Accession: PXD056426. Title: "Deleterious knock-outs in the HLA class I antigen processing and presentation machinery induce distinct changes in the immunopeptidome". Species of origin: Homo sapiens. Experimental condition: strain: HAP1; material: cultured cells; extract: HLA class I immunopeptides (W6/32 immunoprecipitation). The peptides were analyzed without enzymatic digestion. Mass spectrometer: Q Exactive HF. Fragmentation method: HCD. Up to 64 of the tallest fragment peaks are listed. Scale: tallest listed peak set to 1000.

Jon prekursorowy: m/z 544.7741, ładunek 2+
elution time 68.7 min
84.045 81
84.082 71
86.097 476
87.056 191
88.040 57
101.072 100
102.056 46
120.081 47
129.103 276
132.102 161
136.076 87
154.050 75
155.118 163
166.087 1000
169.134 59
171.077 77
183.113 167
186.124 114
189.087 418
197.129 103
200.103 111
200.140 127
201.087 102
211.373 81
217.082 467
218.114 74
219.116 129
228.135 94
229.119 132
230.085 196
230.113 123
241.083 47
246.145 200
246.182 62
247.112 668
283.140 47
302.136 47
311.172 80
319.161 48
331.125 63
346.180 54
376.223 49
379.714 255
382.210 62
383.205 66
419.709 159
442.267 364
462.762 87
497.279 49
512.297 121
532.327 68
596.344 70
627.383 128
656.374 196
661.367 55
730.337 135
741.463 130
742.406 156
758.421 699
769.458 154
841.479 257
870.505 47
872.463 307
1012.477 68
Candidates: {"SENPERPFL": "99%"}
Mods: none | Molecular formula: C48H73N13O16 | Calculated mass: 1087.5298 Da | Precursor error: +3.5 ppm | Bonds covered: 6 of 8 | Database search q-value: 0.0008 | From protein: Cyclin-T1 (CCNT1, O60563) | Location: 444-452 | Precursor neutral mass: 1087.534 Da | Stretches of unproven order: S1-E2, P7-F8
Peaks accounted for: 84.045 [imm. E-H2O], 86.097 [imm. L/I], 87.056 [imm. N], 102.056 [imm. E], 120.081 [imm. F], 132.102 [y1], 189.087 [a2], 217.082 [b2], 331.125 [b3], 376.223 [y3], 379.714 [y6++], 383.205 [PER internal], 532.327 [y4], 661.367 [y5], 758.421 [y6], 872.463 [y7]